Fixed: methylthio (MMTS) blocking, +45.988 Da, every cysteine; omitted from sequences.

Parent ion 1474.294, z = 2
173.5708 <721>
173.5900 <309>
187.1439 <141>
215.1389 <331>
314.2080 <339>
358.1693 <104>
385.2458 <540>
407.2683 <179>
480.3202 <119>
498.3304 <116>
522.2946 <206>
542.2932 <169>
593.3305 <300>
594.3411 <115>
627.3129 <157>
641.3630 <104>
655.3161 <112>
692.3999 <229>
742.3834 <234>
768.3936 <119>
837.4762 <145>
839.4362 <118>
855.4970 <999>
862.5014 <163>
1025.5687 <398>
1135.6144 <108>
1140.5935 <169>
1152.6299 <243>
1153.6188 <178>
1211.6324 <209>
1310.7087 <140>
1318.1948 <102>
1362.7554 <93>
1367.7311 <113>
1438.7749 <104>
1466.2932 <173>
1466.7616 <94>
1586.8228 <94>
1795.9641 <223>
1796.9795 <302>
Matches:
1. TIVAINKDPEAPIFQVADYGIVADLFK (99%)
Elemental formula: C138H215N31O40 | Matched intensity: 66% | Protein's organism: Mus musculus | Stretches of unproven order: T1-I2, N6-D8, P9-A11, P12-I13, G20-I21, L25-K27
Identified fragments: a2 (187.1439), b2 (215.1389), b3 (314.2080), b4 (385.2458), y3 (407.2683), b5-18 (480.3202), b5 (498.3304), y4 (522.2946), y5 (593.3305), y6 (692.3999), b8-18 (837.4762), b8 (855.4970), y8 (862.5014), y9 (1025.5687), b11-17 (1135.6144), y10 (1140.5935), b11 (1152.6299), y11 (1211.6324), y12 (1310.7087), b13 (1362.7554), y13 (1438.7749), y16 (1795.9641), y16 13C (1796.9795)

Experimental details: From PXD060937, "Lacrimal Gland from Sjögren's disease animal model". Taxonomy: Mus musculus. The study compares the lacrimal gland proteome of a mouse model of Sjögren's disease and aqueous-deficient dry eye with wild-type control mice. Lacrimal glands from 38-week-old male NOD-derived NOR/LtJ mice and age- and sex-matched BALB/c controls were analysed by label-free quantitative proteomics. Recorded for this sample: material: lacrimal gland; strain: NOR/LtJ (NOD-derived); health: Sjögren's disease model (dry eye); time: 38 weeks of age; extract: urea lysate, S-Trap tryptic digest. Digestion of the proteins employed trypsin. The spectra come from Orbitrap Fusion ETD, and fragmentation was by HCD.